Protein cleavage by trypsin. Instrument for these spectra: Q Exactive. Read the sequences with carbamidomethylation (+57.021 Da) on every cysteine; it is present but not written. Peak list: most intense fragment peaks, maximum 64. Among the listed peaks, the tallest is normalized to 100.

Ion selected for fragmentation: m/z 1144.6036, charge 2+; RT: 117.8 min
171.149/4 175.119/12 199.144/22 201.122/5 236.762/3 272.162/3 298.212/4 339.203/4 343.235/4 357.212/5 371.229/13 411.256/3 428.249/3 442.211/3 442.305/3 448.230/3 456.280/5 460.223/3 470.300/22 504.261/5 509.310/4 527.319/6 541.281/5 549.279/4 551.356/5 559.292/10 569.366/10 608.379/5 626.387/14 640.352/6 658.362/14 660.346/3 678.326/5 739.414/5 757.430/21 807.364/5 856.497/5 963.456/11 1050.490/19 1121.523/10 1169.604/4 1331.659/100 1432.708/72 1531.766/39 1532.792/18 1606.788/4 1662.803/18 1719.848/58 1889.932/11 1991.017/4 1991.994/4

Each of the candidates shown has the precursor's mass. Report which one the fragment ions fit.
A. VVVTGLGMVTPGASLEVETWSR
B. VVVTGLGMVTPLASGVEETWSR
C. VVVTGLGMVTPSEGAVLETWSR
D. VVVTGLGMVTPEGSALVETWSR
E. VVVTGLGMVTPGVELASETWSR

Pick B, VVVTGLGMVTPLASGVEETWSR.

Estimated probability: 99%
Identified fragments:
1331.659	y12+
1432.708	y13+
1719.848	y16+
1531.766	y14+
199.144	b2+
757.430	b8+
1050.490	y9+
1662.803	y15+
626.387	b7+
371.229	internal-VTGL
175.119	y1+
1889.932	y18+
963.456	y8+
569.366	b6+
1121.523	y10+
456.280	b5+
739.414	b8-H2O+
678.326	y5+
608.379	b7-H2O+
551.356	b6-H2O+
357.212	internal-VVTG
807.364	y6+
856.497	b9+
201.122	internal-VT
171.149	a2+
549.279	y4+
298.212	b3+
448.230	y3+
272.162	internal-TGL